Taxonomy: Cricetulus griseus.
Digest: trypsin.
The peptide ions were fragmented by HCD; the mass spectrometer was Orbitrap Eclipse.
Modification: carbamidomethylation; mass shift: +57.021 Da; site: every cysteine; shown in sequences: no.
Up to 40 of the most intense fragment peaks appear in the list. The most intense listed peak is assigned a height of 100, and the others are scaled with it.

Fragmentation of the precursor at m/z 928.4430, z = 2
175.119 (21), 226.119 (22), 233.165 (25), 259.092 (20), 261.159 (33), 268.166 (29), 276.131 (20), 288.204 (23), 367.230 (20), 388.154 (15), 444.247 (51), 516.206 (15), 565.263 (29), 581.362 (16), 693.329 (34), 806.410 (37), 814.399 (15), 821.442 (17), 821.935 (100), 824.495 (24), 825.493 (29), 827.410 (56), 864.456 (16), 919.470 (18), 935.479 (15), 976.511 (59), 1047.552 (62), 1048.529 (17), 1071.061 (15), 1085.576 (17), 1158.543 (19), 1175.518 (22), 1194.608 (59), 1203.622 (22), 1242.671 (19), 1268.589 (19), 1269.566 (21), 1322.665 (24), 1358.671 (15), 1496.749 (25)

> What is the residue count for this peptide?
16 residues.

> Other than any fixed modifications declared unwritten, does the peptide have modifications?
None.

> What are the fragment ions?
y_5+ 565.263 | y_6+ +Q 693.329 | y_7+ +L 806.410 | y_9+ +GI 976.511 | y_10+ +A 1047.552 | y_11+ +F 1194.608 | y_12+ +Q 1322.665 | b_2+ +EE 259.092 | b_3-H2O+ 388.154 | b_4-H2O+ 516.206 | int. FAG 276.131

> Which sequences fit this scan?
EEFQQFAGILQTGMEK (0.99)